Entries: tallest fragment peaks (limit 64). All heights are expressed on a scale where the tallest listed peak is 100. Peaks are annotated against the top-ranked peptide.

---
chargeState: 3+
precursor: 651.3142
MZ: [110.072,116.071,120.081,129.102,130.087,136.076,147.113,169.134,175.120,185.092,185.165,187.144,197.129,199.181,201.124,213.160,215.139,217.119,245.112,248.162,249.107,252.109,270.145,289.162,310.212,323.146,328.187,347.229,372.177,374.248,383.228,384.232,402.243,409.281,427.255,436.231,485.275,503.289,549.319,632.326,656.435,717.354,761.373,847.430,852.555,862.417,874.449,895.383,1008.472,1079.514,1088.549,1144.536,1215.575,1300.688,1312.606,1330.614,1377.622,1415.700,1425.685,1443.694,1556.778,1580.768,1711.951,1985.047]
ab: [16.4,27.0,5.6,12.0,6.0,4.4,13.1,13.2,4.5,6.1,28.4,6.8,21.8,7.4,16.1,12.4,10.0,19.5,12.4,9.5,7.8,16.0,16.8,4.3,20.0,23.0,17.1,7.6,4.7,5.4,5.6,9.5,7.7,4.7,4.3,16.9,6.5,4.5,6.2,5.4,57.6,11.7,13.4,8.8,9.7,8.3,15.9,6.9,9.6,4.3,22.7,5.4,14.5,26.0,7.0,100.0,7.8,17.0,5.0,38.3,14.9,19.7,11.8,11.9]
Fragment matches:
175.12,y_1
289.16,y_2
874.45,y_9
717.35,y_15 2+
1580.77,y_16
862.42,y_17 2+
372.18,b_3
1144.54,y_11-NH3
1415.70,y_15-H2O
201.12,a_2
120.08,immonium F
Potential peptides:
1) DLE(+14.02)FGTGGMRGEIGAGTNR (40%)
Precursor neutral mass: 1950.921 Da

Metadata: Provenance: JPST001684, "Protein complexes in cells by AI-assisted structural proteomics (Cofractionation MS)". The analysed material came from Bacillus subtilis subsp. subtilis str. 168. The sample: strain: 168. The protease here was trypsin. Data acquired on Q Exactive.